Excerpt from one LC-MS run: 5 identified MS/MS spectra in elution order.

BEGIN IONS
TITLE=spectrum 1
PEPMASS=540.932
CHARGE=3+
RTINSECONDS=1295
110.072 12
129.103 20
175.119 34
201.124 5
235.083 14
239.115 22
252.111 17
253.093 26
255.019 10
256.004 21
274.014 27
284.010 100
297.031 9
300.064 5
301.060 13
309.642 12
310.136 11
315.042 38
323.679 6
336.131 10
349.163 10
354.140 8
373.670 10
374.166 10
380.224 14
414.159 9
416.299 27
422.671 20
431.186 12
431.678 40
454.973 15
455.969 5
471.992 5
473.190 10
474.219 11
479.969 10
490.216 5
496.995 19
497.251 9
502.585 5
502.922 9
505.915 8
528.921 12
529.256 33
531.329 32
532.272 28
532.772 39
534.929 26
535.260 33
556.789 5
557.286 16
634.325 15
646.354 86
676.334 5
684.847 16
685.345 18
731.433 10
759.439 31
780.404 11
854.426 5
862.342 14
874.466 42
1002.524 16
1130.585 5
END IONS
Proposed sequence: N(+0.98)HTHQQDIDDLKR
Reliability: very strong
PTMs: deamidation on N1 | Calculated monoisotopic mass: 1619.7652 Da | Bond coverage: 11 of 12 | Protein's organism: Homo sapiens | Residues whose order the peaks leave open: L11-K12
Ions assigned: 110.072 H immonium | 175.119 y1 | 235.083 b2-H2O | 239.115 internal-HT | 253.093 b2 | 310.136 b5 2+ | 323.679 y5 2+ | 336.131 b3-H2O | 354.140 b3 | 374.166 b6 2+ | 380.224 y6 2+ | 416.299 y3 | 422.671 b7-H2O 2+ | 431.678 b7 2+ | 473.190 b4-H2O | 502.585 y12 3+ | 502.922 y12 3+ 13C | 531.329 y4 | 534.929 precursor-H2O 3+ | 535.260 precursor-NH3 3+ | 556.789 y9-H2O 2+ | 557.286 y9-NH3 2+ | 634.325 y10 2+ | 646.354 y5 | 676.334 y11-NH3 2+ | 684.847 y11 2+ | 685.345 y11 2+ 13C | 759.439 y6 | 862.342 b7 | 874.466 y7 | 1002.524 y8 | 1130.585 y9

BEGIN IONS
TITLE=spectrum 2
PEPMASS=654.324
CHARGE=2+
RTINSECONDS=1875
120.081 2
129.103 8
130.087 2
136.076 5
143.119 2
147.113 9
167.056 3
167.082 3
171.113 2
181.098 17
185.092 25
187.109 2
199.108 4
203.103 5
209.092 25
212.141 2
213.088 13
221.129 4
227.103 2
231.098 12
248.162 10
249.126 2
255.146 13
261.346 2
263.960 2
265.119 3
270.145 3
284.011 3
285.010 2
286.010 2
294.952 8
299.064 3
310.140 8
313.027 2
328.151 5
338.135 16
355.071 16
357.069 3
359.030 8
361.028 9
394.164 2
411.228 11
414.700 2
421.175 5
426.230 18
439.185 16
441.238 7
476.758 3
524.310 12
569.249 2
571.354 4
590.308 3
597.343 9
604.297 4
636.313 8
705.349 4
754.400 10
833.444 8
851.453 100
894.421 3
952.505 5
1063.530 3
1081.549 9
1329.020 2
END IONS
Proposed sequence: EPETPTELYTK
Reliability: very strong
PTMs: none | Calculated monoisotopic mass: 1306.6293 Da | Bond coverage: 8 of 10 | Protein's organism: Homo sapiens | Residues whose order the peaks leave open: E1-P2, T6-E7
Ions assigned: 129.103 y1-H2O | 130.087 y1-NH3 | 136.076 Y immonium | 147.113 y1 | 199.108 a2 | 203.103 internal-ET-CO | 209.092 b2-H2O | 213.088 internal-ET-H2O | 227.103 b2 | 231.098 internal-ET | 248.162 y2 | 265.119 internal-YT | 328.151 a3 | 338.135 b3-H2O | 411.228 y3 | 426.230 y7 2+ | 439.185 b4-H2O | 441.238 internal-PTEL | 476.758 y8 2+ | 524.310 y4 | 604.297 internal-PTELY | 705.349 internal-PTELYT | 754.400 y6 | 833.444 y7-H2O | 851.453 y7 | 952.505 y8 | 1063.530 y9-H2O | 1081.549 y9

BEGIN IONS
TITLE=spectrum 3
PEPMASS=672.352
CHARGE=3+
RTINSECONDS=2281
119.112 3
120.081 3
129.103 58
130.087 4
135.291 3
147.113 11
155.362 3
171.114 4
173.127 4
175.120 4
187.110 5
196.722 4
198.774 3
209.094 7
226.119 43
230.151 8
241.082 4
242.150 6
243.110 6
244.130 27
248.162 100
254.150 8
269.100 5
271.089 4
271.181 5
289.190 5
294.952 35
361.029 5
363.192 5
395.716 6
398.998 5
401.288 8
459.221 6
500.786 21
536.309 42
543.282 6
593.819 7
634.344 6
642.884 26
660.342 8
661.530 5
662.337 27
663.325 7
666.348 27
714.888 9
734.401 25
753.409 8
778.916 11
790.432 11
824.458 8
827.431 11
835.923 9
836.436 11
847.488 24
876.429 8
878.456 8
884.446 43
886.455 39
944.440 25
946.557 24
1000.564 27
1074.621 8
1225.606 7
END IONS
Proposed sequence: DKTNGALEDAPLKGLEDTK
Reliability: very strong
PTMs: none | Calculated monoisotopic mass: 2014.0219 Da | Bond coverage: 12 of 18 | Protein's organism: Homo sapiens | Residues whose order the peaks leave open: D1-K2, G5-A6, L7-E8, P11-L12, G14-E16
Ions assigned: 129.103 y1-H2O | 130.087 y1-NH3 | 147.113 y1 | 171.114 internal-GL | 226.119 b2-H2O | 230.151 y2-H2O | 242.150 internal-GAL | 243.110 internal-NGA | 244.130 b2 | 248.162 y2 | 363.192 y3 | 395.716 y7 2+ | 459.221 b4 | 500.786 y9 2+ | 536.309 y10 2+ | 593.819 y11 2+ | 662.337 y6 | 666.348 precursor-H2O 3+ | 714.888 y13 2+ | 753.409 b15-H2O 2+ | 778.916 y15 2+ | 790.432 y7 | 827.431 y16-NH3 2+ | 835.923 y16 2+ | 884.446 b17 2+ | 886.455 y17 2+ | 944.440 b9 | 1000.564 y9 | 1225.606 b12

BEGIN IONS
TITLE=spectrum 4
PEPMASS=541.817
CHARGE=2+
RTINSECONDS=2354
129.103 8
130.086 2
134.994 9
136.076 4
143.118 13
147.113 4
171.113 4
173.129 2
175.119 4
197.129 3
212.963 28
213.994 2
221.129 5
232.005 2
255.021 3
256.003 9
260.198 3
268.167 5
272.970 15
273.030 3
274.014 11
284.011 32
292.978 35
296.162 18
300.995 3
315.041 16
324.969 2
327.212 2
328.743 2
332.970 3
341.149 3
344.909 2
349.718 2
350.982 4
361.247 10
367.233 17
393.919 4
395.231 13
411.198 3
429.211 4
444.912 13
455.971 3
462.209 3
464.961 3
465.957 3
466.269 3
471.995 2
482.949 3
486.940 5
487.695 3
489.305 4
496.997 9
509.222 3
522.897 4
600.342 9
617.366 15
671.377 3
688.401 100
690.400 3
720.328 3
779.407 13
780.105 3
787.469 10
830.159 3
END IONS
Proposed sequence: (-17.03)-QLAVAQQTLK
Reliability: very strong
PTMs: cyclisation to pyroglutamate on the N-terminus | Calculated monoisotopic mass: 1081.6132 Da | Bond coverage: 7 of 9 | Protein's organism: Homo sapiens | Residues whose order the peaks leave open: Q1-A3
Ions assigned: 129.103 y1-H2O | 130.086 y1-NH3 | 147.113 y1 | 197.129 a2 | 260.198 y2 | 268.167 a3 | 296.162 b3 | 361.247 y3 | 367.233 a4 | 395.231 b4 | 429.211 internal-AQQT | 466.269 b5 | 489.305 y4 | 600.342 y5-NH3 | 617.366 y5 | 671.377 y6-NH3 | 688.401 y6 | 787.469 y7

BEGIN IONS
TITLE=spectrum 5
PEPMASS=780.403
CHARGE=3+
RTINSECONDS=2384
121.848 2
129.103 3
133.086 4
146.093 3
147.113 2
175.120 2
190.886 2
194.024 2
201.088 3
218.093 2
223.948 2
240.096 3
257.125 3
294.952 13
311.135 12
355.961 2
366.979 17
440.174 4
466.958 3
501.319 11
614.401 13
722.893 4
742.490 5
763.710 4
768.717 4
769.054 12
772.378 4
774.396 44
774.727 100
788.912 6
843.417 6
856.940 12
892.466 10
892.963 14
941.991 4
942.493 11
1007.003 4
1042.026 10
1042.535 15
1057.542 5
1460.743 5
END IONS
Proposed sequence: QQAEVAHMSQTQEEKLAAALR
Reliability: strong
PTMs: none | Calculated monoisotopic mass: 2338.1699 Da | Bond coverage: 9 of 20 | Protein's organism: Homo sapiens | Residues whose order the peaks leave open: A3-E4, H7-M8, S9-E14, A17-L20
Ions assigned: 175.120 y1 | 201.088 internal-AE | 240.096 b2-NH3 | 257.125 b2 | 311.135 b3-NH3 | 440.174 b4-NH3 | 501.319 y5 | 614.401 y6 | 722.893 y13 2+ | 742.490 y7 | 774.396 precursor-H2O 3+ | 774.727 precursor-NH3 3+ | 856.940 y15 2+ | 892.466 y16 2+ | 892.963 y16 2+ 13C | 941.991 y17 2+ | 1042.026 y19 2+ | 1042.535 y19 2+ 13C

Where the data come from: Sample from Homo sapiens. Proteolysis: trypsin. Fragmentation method: HCD.